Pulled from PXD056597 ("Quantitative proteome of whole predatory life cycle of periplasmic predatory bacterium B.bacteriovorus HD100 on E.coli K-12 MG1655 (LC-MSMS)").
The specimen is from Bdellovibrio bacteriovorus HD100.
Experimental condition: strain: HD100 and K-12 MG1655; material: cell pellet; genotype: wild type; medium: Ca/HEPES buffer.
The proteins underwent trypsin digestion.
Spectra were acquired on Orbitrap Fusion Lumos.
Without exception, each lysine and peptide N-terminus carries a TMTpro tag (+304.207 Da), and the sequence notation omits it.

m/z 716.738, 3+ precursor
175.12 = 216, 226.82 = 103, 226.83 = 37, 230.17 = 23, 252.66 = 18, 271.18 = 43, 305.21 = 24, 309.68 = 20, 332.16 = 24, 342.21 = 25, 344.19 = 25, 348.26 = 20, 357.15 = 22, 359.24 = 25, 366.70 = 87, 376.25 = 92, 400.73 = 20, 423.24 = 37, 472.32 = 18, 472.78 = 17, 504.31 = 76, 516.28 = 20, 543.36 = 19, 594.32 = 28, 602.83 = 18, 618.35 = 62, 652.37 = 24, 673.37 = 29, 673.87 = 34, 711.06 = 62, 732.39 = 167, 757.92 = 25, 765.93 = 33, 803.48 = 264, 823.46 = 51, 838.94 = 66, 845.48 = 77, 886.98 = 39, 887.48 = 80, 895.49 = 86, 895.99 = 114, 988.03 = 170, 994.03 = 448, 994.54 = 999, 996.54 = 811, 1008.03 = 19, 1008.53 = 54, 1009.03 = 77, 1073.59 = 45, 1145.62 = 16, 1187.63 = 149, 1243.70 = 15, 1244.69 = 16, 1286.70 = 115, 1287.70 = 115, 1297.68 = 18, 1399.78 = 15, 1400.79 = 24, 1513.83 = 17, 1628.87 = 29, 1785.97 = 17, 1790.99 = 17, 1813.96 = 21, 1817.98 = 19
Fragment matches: y1 = 175.12, y3 = 359.24, y4 = 472.32, y5 = 543.36, y7 = 803.48, y10(2+) = 602.83, y11(2+) = 652.37, y13(2+) = 765.93, y15(2+) = 886.98, b1 = 376.25, b2 = 504.31, b3 = 618.35, b4 = 732.39, b5 = 845.48, b9(2+) = 673.37, b12(2+) = 838.94, b13(2+) = 895.49, y2-17 = 271.18, y3-17 = 342.21, y9-17 = 1073.59, y10-17 = 1187.63, y10-17(2+) = 594.32, y11-17 = 1286.70, y12-17 = 1399.78, y13-17 = 1513.83, a1 = 348.26, parent-17(3+) = 711.06, int. PYA = 332.16, int. QNN = 357.15, int. PYALA = 516.28, whole tag = 305.21, b9(2+) 13C = 673.87, y15(2+) 13C = 887.48, b13(2+) 13C = 895.99, y11-17 13C = 1287.70, y12-17 13C = 1400.79
Potential peptides:
  AQNNIVNMRPYALALR (almost certain)
Modified residues: only the fixed ones | Elemental formula: C88[13C]7H159N27[15N]2O25S | Calculated mass: 2147.1958 Da | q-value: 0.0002 | Order not shown by the fragments: N7-R9, P10-Y11, A14-L15